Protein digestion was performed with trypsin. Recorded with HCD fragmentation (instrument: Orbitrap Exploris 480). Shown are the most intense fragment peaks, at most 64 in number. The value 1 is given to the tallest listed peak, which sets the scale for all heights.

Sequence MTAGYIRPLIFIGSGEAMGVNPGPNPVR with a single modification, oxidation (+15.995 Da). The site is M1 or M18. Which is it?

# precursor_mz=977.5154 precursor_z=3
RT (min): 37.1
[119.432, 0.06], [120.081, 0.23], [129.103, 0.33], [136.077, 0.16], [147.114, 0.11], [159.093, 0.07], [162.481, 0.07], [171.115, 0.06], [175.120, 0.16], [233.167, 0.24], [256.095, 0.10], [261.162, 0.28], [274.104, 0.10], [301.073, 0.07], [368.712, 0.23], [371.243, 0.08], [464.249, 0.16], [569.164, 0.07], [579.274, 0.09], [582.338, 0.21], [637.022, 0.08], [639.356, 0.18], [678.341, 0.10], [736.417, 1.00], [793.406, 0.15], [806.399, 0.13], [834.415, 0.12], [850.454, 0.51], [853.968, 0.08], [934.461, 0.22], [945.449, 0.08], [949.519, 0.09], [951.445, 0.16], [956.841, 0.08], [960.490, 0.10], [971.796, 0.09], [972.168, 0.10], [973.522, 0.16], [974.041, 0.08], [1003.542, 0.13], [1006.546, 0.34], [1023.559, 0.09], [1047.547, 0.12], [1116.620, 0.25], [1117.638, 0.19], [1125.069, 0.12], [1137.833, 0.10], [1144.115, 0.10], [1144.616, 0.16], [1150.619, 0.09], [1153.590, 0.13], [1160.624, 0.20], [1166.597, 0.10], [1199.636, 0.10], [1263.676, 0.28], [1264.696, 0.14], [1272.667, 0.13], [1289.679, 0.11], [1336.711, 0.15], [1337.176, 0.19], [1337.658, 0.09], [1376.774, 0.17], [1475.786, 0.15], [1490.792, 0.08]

MTAGYIRPLIFIGSGEAM(+15.99)GVNPGPNPVR, modified at M18. The signal assigned to b10 at 1116.620, b11 at 1263.676 and b12 at 1376.774 is compatible with M18 and not with M1.

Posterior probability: 0.99
What each peak is:
m/z 120.081: Imm-F
m/z 136.077: Imm-Y
m/z 171.115: int(IG)
m/z 175.120: y1
m/z 256.095: int(SGE-18)
m/z 274.104: int(SGE)
m/z 368.712: y7^2
m/z 371.243: y3
m/z 582.338: y5
m/z 639.356: y6
m/z 736.417: y7
m/z 793.406: b7
m/z 834.415: y17^2
m/z 850.454: y8
m/z 949.519: y9
m/z 1003.542: b9
m/z 1006.546: y10
m/z 1116.620: b10
m/z 1153.590: y11
m/z 1166.597: b23-17^2
m/z 1263.676: b11
m/z 1376.774: b12
Looks chimeric with: FLEQQNQVLQTKWELLQQVDTSTR (3+), giving b2 261.162, y4 464.249, y5 579.274, y6 678.341, y7 806.399, y8 934.461, y9 1047.547, y10 1160.624, y11 1289.679